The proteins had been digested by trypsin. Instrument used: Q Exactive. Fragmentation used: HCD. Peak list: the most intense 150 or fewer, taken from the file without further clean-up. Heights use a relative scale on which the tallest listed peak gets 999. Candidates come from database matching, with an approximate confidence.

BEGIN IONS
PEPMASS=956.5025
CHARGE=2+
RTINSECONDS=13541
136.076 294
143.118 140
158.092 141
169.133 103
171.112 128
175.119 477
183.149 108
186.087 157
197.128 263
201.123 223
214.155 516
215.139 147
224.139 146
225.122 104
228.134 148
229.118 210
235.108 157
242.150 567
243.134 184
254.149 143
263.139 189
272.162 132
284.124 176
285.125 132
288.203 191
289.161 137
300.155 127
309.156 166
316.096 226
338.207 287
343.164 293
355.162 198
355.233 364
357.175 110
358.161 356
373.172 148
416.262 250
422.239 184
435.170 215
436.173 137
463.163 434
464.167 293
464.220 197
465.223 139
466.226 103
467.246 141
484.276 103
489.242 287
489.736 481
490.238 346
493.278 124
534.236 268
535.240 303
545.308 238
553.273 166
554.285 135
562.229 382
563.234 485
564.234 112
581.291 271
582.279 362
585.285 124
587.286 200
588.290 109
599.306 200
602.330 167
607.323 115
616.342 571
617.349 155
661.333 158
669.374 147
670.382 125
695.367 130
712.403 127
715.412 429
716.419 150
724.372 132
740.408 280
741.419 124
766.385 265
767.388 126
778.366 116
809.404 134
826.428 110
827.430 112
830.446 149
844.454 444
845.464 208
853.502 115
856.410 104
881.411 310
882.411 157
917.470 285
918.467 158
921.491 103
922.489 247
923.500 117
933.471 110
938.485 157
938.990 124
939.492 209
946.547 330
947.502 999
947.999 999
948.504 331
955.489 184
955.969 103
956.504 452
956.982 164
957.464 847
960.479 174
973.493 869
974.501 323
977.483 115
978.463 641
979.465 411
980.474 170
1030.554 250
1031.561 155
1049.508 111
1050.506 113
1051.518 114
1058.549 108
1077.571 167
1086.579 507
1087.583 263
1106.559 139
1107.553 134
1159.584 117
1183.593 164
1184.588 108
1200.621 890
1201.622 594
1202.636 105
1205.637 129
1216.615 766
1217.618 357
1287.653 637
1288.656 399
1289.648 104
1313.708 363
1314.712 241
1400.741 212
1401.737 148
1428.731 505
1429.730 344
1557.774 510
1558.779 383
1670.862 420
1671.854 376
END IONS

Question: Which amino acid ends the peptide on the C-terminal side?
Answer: Arginine (R)

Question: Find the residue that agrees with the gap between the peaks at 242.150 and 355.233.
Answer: Measured gap 113.083 versus residue mass 113.084: a match to leucine or isoleucine (L/I).

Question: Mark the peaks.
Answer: 947.502: precursor-H2O++; 947.999: precursor-H2O++ iso1; 1200.621: y10; 973.493: y8; 1201.622: y10 iso1; 616.342: y5; 242.150: b2; 214.155: a2; 1557.774: y13; 1086.579: y9; 1428.731: y12; 175.119: y1; 956.504: precursor++; 844.454: y7; 715.412: y6; 1670.862: y14; 1558.779: y13 iso1; 1671.854: y14 iso1; 355.233: b3; 1313.708: y11; 582.279: b5-NH3; 358.161: LED internal; 1429.730: y12 iso1; 948.504: precursor-H2O++ iso2; 974.501: y8 iso1; 343.164: DLN internal; 338.207: b3-NH3; 581.291: b5-H2O; 1087.583: y9 iso1; 416.262: y3; 922.489: b8-NH3; 1314.712: y11 iso1; 545.308: y4; 201.123: DL-CO internal; 229.118: DL internal; 845.464: y7 iso1; 599.306: b5; 288.203: y2; 243.134: LE internal; 1183.593: y10-NH3; 617.349: y5 iso1; 716.419: y6 iso1; 228.134: LN internal; 215.139: LE-CO internal; 224.139: b2-H2O; 158.092: y1-NH3; 467.246: b4-NH3; 143.118: VA-CO internal; 809.404: b7-NH3; 695.367: b6-NH3; 171.112: VA internal; 300.155: EVA internal; 827.430: y7-NH3; 357.175: NLE internal; 826.428: b7; 1184.588: y10-NH3 iso1; 1202.636: y10 iso2; 225.122: b2-NH3; 484.276: b4

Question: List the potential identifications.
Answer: QLLEDLNLEEVAEQLR (99%)

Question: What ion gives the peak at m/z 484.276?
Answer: That's b4 at m/z 484.276, in other words the first 4 residues (QLLE), charge 1+.

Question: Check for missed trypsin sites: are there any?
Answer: No, none.

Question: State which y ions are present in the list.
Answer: y1, y2, y3, y4, y5, y6, y7, y8, y9, y10, y11, y12, y13 and y14.